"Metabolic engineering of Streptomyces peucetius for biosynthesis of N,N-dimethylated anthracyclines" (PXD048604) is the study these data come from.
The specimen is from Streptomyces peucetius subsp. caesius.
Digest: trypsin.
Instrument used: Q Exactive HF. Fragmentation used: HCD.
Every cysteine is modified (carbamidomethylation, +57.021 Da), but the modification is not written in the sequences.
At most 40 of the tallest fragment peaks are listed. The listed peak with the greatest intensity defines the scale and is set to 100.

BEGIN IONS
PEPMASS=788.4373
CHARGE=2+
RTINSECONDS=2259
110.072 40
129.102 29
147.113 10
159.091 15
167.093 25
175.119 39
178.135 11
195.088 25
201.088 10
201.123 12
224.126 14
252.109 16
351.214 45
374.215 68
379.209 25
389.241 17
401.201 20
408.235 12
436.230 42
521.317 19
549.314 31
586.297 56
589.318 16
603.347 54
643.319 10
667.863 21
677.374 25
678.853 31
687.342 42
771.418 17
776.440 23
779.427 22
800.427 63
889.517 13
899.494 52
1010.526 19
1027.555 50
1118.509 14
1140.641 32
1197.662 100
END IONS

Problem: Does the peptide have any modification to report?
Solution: Nope.

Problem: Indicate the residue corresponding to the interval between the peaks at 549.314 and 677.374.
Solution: The gap is 128.060, which matches glutamine (Q), residue mass 128.059.

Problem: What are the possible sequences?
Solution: LAGHGLQVLTPDAAGR 99%

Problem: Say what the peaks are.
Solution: 110.072 [immonium H]; 167.093 [int GH-CO]; 175.119 [y1]; 195.088 [int GH]; 252.109 [int GHG]; 351.214 [a4]; 374.215 [y4]; 379.209 [b4]; 408.235 [a5]; 436.230 [b5]; 521.317 [a6]; 549.314 [b6]; 586.297 [y6]; 667.863 [y13 2+]; 677.374 [b7]; 687.342 [y7]; 776.440 [b8]; 779.427 [prec-H2O 2+]; 800.427 [y8]; 899.494 [y9]; 1010.526 [y10-NH3]; 1027.555 [y10]; 1140.641 [y11]; 1197.662 [y12]

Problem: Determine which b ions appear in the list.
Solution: b4, b5, b6, b7 and b8.

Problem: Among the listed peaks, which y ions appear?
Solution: y1, y4, y6, y7, y8, y9, y10, y11, y12 and y13.

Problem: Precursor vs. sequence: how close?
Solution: Computed m/z 788.4337, giving +4.5 ppm error.